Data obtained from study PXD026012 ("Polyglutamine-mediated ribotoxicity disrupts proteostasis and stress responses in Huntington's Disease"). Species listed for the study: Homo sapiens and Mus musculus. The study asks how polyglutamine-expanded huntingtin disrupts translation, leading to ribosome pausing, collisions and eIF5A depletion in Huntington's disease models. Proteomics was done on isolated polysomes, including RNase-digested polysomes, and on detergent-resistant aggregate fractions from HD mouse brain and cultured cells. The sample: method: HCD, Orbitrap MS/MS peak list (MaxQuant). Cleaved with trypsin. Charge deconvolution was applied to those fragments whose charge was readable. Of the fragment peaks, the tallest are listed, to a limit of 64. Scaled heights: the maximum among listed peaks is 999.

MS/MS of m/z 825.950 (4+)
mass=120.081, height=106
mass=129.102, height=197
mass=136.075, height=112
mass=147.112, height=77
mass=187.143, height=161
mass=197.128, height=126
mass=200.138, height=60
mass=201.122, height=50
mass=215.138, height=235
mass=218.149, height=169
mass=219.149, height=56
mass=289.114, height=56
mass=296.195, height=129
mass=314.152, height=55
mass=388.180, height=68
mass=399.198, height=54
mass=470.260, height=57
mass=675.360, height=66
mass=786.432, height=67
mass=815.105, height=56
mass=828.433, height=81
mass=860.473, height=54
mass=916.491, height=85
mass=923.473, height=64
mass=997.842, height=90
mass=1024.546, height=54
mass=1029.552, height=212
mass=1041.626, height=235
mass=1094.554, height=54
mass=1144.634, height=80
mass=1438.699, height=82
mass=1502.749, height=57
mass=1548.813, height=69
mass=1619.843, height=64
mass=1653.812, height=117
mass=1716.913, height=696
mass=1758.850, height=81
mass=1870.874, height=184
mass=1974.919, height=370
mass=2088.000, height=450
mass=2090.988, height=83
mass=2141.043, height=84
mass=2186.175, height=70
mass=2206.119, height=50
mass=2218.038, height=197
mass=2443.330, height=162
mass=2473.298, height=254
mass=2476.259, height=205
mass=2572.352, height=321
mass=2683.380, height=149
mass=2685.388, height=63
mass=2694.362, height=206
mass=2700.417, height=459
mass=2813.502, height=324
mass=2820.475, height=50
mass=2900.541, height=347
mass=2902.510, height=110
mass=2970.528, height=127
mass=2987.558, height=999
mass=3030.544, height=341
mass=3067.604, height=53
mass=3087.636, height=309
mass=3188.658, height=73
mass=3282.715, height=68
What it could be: {"LTVSSLQESGLKVNQPASFAVSLNGAKGAIDAK": 0.90}
Molecular formula: C144H242N40O48 | Calculated monoisotopic mass: 3299.7725 Da | Explained intensity: 54% | Bonds covered: 15 of 32 | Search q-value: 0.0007
Ions assigned:
2987.558	y30
1716.913	y18
2700.417	y27
2900.541	y29
2813.502	y28
2572.352	y26
215.138	b2
1029.552	b20(2+)
129.102	y1-H2O
218.149	y2
2443.330	y25
187.143	a2
2683.380	y27-NH3
296.195	b3-H2O
2970.528	y30-NH3
197.128	b2-H2O
120.081	imm(F)
1144.634	y12
147.112	y1
2186.175	y22
1548.813	y16
1619.843	y17
200.138	y2-H2O
470.260	b5-H2O
815.105	y25(3+)
201.122	y2-NH3